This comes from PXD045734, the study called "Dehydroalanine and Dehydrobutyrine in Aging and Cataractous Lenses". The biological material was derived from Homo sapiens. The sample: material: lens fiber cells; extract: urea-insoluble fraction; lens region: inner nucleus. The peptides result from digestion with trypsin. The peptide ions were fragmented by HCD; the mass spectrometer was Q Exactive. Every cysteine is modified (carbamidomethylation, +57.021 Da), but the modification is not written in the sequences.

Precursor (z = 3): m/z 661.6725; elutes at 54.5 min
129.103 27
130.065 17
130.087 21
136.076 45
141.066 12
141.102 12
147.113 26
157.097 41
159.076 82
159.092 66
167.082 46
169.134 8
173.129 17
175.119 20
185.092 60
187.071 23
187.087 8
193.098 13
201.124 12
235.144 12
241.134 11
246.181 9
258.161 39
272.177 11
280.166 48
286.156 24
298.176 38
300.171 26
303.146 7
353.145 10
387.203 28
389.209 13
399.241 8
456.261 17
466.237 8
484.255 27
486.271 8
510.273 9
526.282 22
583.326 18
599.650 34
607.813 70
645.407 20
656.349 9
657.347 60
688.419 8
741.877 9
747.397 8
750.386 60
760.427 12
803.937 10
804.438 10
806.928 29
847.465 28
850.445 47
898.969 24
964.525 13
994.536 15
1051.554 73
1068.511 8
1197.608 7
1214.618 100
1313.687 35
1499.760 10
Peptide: DAPSLWVYGFSDRVGSVK (confident, 99%)
Molecular formula: C91H135N23O27 | Theoretical neutral mass: 1981.9898 Da | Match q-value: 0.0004 | Organism: Homo sapiens | Specificity: one end was not made by the enzyme | Stretches of unproven order: D1-A2, R13-S16
Peak labels: 1214.618 is y11 | 159.076 is a2 | 1051.554 is y10 | 607.813 is y11²⁺ | 159.092 is immonium W | 750.386 is y13²⁺ | 657.347 is y12²⁺ | 185.092 is int. PS | 280.166 is int. PSL-H2O | 850.445 is y15²⁺ | 167.082 is int. PS-H2O | 136.076 is immonium Y | 157.097 is int. VG | 258.161 is int. WV-CO | 298.176 is int. PSL | 1313.687 is y12 | 599.650 is y16³⁺ | 806.928 is y14²⁺ | 847.465 is y8 | 387.203 is int. SLW | 484.255 is int. PSLW | 129.103 is y1-H2O | 300.171 is int. LW | 147.113 is y1 | 898.969 is y16²⁺ | 286.156 is int. WV | 187.071 is b2 | 526.282 is y10²⁺ | 130.087 is y1-NH3 | 645.407 is y6 | 583.326 is int. PSLWV | 173.129 is int. SL-CO | 994.536 is y9 | 201.124 is int. SL | 760.427 is y7 | 272.177 is int. LW-CO | 353.145 is b4-H2O | 1499.760 is y13 | 246.181 is y2 | 741.877 is y13-NH3²⁺ | 399.241 is int. LWV | 486.271 is int. SLWV